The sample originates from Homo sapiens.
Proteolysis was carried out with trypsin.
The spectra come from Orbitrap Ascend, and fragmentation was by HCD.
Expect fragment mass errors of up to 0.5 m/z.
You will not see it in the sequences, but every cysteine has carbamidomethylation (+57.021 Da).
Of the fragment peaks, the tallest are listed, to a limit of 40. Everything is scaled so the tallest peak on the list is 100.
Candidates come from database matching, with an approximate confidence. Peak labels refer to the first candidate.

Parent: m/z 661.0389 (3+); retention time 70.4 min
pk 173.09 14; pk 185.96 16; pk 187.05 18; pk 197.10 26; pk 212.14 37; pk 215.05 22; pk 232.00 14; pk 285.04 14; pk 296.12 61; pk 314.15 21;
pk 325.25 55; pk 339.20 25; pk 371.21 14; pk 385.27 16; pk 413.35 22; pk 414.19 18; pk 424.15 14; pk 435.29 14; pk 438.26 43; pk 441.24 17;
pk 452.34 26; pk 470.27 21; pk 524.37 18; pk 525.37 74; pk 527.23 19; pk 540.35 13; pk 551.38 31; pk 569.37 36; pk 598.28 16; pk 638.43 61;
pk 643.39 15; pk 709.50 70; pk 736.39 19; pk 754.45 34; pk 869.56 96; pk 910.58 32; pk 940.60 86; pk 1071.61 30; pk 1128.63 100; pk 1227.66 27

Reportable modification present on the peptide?
Yes. Modification entry: a heavy SILAC label on K20.

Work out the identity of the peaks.
1128.63 y(11); 869.56 y(8); 940.60 y(9); 525.37 y(5); 709.50 y(7); 638.43 y(6); 296.12 b(3)-H2O; 325.25 y(3); 438.26 y(4); 212.14 y(2); 569.37 b(6); 754.45 b(8); 910.58 b(10); 551.38 b(6)-H2O; 1071.61 y(10); 1227.66 y(12); 197.10 b(2)-H2O; 452.34 b(5)-H2O; 413.35 b(4); 215.05 b(2); 314.15 b(3); 470.27 b(5); 736.39 b(8)-H2O; 385.27 a(4); 435.29 y(8)(2+)

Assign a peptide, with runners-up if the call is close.
ITVVGVGQVGMACAISILGK(+8)
Confidence: 99%